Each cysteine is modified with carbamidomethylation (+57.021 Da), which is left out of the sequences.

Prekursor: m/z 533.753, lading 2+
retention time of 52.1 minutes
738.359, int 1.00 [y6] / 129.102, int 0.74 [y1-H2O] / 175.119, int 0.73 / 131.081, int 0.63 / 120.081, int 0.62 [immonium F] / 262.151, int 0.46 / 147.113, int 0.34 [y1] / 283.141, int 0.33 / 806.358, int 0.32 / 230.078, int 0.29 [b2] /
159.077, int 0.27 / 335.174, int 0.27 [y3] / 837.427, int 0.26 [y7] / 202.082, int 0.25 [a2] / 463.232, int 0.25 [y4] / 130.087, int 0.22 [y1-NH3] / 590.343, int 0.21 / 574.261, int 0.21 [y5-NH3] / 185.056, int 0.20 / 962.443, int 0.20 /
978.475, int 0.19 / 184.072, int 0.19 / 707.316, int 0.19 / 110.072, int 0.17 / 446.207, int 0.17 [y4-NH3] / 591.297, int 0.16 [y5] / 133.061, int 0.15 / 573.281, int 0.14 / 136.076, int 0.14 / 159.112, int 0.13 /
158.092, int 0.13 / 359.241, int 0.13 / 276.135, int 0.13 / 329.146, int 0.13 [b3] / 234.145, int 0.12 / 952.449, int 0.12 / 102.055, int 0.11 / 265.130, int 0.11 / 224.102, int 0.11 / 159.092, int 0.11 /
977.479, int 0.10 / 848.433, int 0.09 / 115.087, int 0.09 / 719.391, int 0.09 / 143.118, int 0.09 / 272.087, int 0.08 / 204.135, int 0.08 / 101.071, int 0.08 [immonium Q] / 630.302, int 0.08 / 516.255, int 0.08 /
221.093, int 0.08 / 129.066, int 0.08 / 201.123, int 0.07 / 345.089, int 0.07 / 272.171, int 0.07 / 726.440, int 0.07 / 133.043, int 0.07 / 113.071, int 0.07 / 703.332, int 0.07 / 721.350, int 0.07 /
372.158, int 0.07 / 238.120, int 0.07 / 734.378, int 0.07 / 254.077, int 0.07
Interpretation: (fo)-NSVFQQGMK 55%; NS(fo)VFQQGMK 30%
Measured neutral mass: 1065.491 Da

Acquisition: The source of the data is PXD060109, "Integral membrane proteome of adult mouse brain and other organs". The sample was taken from Mus musculus. Sample conditions: genotype: wild type; material: forebrain; extract: integral membrane fraction (carbonate-extracted); time: adult. The protease used was trypsin.